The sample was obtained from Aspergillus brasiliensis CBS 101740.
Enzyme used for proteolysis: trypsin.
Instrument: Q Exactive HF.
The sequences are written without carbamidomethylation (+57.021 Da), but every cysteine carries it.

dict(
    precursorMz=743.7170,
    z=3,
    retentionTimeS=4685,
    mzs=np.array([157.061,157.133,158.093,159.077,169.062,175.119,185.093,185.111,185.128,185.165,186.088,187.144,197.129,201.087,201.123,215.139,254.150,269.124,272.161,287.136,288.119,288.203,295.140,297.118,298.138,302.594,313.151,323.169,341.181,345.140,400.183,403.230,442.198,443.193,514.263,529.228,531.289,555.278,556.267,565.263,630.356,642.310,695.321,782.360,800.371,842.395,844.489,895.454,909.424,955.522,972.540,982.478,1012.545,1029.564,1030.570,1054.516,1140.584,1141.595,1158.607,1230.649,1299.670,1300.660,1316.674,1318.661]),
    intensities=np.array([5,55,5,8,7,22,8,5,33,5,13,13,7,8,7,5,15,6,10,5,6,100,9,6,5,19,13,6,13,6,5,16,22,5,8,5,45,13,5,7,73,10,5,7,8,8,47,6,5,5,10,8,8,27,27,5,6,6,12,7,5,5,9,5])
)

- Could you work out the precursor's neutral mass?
  2228.129 Da [(m/z − 1.00728) × 3].

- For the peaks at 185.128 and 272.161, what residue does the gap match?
  A gap of 87.033 fits serine (S), residue mass 87.032.

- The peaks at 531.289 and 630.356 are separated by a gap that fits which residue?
  The residue matching the gap of 99.067 is valine (V), residue mass 99.068.

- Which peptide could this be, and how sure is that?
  {"ALSSPSQELSAEGQTLVQDLR": 0.99}

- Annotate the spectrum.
  y_2 288.20 | y_5 630.36 | a_2 157.13 | y_7 844.49 | y_4 531.29 | b_2 185.13 | y_9 13C 1030.57 | y_9 1029.56 | y_1 175.12 | y_3 403.23 | b_3-18 254.15 | int. GQ 186.09 | int. TL-28 187.14 | int. PSQ 313.15 | b_4-18 341.18 | int. PSQEL 555.28 | y_10 1158.61 | int. PSQELS 642.31 | y_8 972.54 | b_3 272.16 | y_12 1316.67 | int. PSQ-18 295.14 | y_9-17 1012.55 | int. AE 201.09 | b_8 800.37 | int. SA 159.08 | y_4-17 514.26 | b_10-18 982.48 | int. SP 185.09 | b_8-18 782.36 | int. TL-18 197.13 | int. LS 201.12 | int. SQE 345.14 | b_9-18 895.45 | int. SAE 288.12 | y_10-17 1141.60 | int. GQT-18 269.12 | y_1-17 158.09 | y_8-17 955.52 | int. SPSQ 400.18 | int. TL 215.14 | int. GQT 287.14

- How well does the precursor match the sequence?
  The error is +0.3 ppm relative to the theoretical m/z of 743.7168.

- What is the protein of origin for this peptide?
  Uncharacterized protein (ASPBRDRAFT_119451, A0A1L9USW0), residues 55 to 75.

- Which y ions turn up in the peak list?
  y1, y2, y3, y4, y5, y7, y8, y9, y10 and y12.

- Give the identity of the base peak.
  The ion at m/z 288.203 is y_2, corresponding to the last 2 residues (LR), charge 1+.